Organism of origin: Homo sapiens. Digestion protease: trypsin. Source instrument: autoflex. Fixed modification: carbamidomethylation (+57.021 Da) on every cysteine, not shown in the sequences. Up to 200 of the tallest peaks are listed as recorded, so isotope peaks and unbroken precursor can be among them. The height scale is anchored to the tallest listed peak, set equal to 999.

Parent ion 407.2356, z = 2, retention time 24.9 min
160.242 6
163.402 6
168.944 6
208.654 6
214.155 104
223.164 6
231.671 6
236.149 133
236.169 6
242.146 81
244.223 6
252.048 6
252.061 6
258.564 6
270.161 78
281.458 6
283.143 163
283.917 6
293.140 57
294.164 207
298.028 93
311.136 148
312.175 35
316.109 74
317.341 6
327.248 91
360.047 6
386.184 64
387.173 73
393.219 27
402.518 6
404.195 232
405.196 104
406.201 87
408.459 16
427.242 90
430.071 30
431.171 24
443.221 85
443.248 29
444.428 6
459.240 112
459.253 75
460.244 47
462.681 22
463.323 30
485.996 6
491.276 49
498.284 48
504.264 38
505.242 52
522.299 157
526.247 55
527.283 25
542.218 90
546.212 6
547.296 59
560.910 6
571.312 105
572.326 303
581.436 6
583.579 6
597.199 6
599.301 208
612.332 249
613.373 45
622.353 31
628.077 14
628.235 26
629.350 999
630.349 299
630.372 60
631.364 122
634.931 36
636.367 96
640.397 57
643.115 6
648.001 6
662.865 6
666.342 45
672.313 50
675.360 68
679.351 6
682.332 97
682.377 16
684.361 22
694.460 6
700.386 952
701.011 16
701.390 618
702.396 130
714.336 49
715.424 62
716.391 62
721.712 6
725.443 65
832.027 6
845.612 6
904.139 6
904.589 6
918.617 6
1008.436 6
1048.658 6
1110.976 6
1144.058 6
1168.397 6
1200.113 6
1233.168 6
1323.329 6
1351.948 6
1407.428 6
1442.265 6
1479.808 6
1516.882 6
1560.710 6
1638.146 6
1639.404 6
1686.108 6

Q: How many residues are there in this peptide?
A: Residue count: 7.

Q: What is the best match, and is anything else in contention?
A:
* LAGLFHR, 98%

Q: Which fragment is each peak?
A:
  629.350 y5
  700.386 y6
  701.390 y6 iso1
  572.326 y4
  630.349 y5 iso1
  612.332 y5-NH3
  294.164 y2-H2O
  702.396 y6 iso2
  459.240 y3
  214.155 a3
  242.146 b3
  460.244 y3 iso1
  312.175 y2

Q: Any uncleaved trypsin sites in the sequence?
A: It has none.

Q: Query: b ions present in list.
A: b3.